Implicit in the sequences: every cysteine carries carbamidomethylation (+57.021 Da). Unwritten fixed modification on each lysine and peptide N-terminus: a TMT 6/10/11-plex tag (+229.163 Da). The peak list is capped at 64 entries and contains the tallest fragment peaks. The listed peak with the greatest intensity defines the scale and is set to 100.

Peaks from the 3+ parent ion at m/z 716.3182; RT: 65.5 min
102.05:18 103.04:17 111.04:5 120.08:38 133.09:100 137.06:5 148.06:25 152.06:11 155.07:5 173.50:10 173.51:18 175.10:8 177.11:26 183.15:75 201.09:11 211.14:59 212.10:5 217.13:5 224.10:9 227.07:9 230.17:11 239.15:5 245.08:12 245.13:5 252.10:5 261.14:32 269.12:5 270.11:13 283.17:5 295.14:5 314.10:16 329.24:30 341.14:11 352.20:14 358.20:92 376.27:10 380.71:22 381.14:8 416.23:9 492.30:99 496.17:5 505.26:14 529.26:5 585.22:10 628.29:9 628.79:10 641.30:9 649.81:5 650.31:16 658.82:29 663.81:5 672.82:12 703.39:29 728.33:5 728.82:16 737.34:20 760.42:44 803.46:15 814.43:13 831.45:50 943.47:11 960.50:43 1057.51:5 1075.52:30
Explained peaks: 492.30 [b2], 358.20 [y3], 183.15 [internal PL-CO], 211.14 [internal PL], 831.45 [b6], 760.42 [b5], 960.50 [b7], 120.08 [immonium F], 261.14 [y2], 329.24 [b1], 1075.52 [b8], 703.39 [b4], 148.06 [y1], 102.05 [immonium E], 803.46 [a6], 505.26 [y4], 814.43 [b6-NH3], 245.08 [internal ED], 943.47 [b7-NH3], 201.09 [internal AE], 230.17 [whole tag], 227.07 [internal ED-H2O], 269.12 [internal PNG], 212.10 [internal PN], 245.13 [internal FP], 217.13 [internal FP-CO], 1057.51 [b8-H2O]
Candidate sequences: {"VYPNGAEDES(ph)AEAFPLE": "99%"}
Mods: phosphorylation on S10
Mass error: -0.9 ppm
Share of listed intensity explained: 61%
Bond coverage: 11 of 16
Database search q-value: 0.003
Taxon: Homo sapiens
Termini: one end was not made by the enzyme

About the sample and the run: In terms of species, the sample is from Homo sapiens. SDS lysis of frozen tumour tissue, pooling per subgroup, trypsin digestion, TMT 4-plex labelling, basic pH RP fractionation into 12 fractions, TiO2 phosphopeptide enrichment; nanoLC-MS/MS on Orbitrap Fusion/Velos, HCD, data-dependent. Digestion: trypsin. Fragmentation was carried out by HCD.